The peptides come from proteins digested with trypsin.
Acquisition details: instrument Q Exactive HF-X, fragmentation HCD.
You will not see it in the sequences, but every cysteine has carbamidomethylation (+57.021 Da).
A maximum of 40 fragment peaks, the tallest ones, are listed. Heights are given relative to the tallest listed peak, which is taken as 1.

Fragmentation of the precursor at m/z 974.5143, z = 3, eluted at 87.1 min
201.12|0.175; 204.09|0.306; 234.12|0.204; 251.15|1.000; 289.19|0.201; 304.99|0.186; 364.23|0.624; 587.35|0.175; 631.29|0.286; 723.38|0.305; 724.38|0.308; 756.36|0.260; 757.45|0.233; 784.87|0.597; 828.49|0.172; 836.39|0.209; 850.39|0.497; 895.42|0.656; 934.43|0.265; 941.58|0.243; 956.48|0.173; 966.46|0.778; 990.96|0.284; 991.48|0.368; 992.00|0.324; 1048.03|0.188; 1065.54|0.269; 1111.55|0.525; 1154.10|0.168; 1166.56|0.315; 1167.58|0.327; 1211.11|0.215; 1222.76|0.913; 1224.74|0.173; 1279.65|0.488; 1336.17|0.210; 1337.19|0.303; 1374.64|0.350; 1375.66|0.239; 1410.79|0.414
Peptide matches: {"LHIHDTCGVNNLHGMPAILAGIAGAVAAK": 0.99}
PTMs: only the fixed ones
Calculated monoisotopic mass: 2920.5164 Da
Mass error: +1.6 ppm
Intensity explained: 58%
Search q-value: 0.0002
Peaks accounted for: 289.19: y3, 587.35: y7, 757.45: y9, 828.49: y10, 941.58: y11, 1222.76: y14, 1410.79: y16, 1211.11: y25^2, 1279.65: y26^2, 1336.17: y27^2, 251.15: b2, 364.23: b3, 934.43: b8, 631.29: b11^2, 1374.64: b12, 756.36: b13^2, 784.87: b14^2, 850.39: b15^2, 990.96: b18^2, 1111.55: b21^2, 201.12: y2-NH3